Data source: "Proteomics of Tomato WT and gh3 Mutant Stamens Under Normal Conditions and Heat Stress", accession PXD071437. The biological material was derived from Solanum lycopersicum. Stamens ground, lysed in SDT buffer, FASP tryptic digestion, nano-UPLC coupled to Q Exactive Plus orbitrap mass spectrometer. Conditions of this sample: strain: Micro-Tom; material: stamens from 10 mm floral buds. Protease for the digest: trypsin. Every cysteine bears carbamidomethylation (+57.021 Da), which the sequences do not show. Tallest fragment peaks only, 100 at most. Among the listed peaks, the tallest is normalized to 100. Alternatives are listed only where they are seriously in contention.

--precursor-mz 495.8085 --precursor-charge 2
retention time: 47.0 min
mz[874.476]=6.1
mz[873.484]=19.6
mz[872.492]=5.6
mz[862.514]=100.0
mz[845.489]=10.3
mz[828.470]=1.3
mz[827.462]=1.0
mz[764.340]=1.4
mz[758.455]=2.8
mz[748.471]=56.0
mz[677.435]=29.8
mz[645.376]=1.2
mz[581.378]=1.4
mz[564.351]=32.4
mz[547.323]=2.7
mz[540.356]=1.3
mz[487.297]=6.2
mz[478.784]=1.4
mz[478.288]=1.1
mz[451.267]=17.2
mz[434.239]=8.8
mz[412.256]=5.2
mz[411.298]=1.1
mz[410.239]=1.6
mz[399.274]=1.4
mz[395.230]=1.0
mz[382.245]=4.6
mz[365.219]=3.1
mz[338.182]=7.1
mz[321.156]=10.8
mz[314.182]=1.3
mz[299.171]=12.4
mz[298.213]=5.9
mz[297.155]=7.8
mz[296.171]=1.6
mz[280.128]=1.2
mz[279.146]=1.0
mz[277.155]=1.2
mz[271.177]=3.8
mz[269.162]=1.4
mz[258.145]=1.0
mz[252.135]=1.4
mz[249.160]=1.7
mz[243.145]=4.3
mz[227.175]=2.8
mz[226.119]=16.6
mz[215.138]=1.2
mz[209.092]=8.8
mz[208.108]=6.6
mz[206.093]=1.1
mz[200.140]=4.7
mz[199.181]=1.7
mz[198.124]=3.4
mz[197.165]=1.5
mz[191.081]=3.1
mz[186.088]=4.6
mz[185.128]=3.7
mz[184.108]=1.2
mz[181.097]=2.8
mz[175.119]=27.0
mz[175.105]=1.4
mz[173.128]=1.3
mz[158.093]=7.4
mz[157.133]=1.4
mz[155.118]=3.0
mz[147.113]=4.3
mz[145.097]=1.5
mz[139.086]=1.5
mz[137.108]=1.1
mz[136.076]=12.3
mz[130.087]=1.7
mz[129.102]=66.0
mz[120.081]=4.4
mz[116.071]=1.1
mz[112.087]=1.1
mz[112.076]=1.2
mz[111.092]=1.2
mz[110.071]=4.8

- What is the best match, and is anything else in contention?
  KNALILYR, probability 0.99

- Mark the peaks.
  175.119 -> y1 | 338.182 -> y2 | 451.267 -> y3 | 564.351 -> y4 | 677.435 -> y5 | 748.471 -> y6 | 862.514 -> y7 | 243.145 -> b2 | 314.182 -> b3 | 540.356 -> b5 | 158.093 -> y1-NH3 | 321.156 -> y2-NH3 | 434.239 -> y3-NH3 | 547.323 -> y4-NH3 | 845.489 -> y7-NH3 | 226.119 -> b2-NH3 | 296.171 -> b3-H2O | 297.155 -> b3-NH3 | 410.239 -> b4-NH3 | 487.297 -> parent-NH3++ | 157.133 -> int. AL-CO | 185.128 -> int. AL | 186.088 -> int. NA | 199.181 -> int. LI-CO | 227.175 -> int. LI | 249.160 -> int. LY-CO | 277.155 -> int. LY | 298.213 -> int. ALI | 299.171 -> int. NAL | 411.298 -> int. ALIL | 412.256 -> int. NALI | 112.087 -> R-NH3 immonium | 136.076 -> Y immonium

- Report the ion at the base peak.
  m/z 862.514 = y7; the last 7 residues (NALILYR), charge 1+.

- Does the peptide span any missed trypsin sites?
  1 found, after K1.

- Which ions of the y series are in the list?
  y1, y2, y3, y4, y5, y6 and y7.